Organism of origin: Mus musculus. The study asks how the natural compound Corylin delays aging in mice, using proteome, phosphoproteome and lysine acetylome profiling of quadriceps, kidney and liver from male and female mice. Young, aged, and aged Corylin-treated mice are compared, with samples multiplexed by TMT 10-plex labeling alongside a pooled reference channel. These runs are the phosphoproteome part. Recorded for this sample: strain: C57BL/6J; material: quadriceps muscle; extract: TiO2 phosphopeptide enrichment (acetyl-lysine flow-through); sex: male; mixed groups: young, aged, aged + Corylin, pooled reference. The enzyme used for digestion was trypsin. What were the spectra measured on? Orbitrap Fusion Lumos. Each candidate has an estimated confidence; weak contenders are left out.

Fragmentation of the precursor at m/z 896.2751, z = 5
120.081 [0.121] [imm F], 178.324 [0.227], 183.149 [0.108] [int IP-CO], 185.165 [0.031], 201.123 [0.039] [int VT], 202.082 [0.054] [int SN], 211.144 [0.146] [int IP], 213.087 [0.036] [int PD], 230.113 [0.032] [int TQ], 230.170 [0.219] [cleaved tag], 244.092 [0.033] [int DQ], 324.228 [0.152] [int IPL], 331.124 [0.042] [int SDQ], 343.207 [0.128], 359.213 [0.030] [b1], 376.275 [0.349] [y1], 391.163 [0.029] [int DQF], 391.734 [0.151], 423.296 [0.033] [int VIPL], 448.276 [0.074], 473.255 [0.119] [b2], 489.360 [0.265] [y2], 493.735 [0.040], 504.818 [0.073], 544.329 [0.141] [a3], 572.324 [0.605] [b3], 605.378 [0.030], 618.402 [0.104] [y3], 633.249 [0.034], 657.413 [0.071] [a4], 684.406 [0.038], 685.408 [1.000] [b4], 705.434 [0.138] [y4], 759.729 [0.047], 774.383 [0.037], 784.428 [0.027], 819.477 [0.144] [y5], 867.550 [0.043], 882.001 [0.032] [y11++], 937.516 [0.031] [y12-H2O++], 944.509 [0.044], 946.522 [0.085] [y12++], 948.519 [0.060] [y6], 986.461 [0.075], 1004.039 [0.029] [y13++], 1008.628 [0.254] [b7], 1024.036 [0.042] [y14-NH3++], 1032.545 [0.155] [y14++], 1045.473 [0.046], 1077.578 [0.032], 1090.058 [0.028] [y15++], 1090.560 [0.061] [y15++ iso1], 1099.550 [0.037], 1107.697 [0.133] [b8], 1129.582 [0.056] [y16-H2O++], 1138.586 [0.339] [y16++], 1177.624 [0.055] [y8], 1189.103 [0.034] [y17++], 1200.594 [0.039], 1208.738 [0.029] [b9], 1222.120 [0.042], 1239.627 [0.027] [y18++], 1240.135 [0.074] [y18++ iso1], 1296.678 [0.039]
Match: [+229.1629]-ENVIPLLVTSNSDQFLTTPDGDEK[+229.1629]DITQENSELK[+229.1629] (near certain)
Modifications: a TMT 6/10/11-plex tag on the N-terminus, a TMT 6/10/11-plex tag on K24 and a TMT 6/10/11-plex tag on K34 | Calculated monoisotopic mass: 4476.3368 Da | Precursor mass error: +0.5 ppm | Protein match: Transmembrane anterior posterior transformation protein 1 (Tapt1, Q4VBD2) | Taxon: Mus musculus | Order not fixed by the main ion series: P5-L7, S10-L16, K24-I26, T27-Q28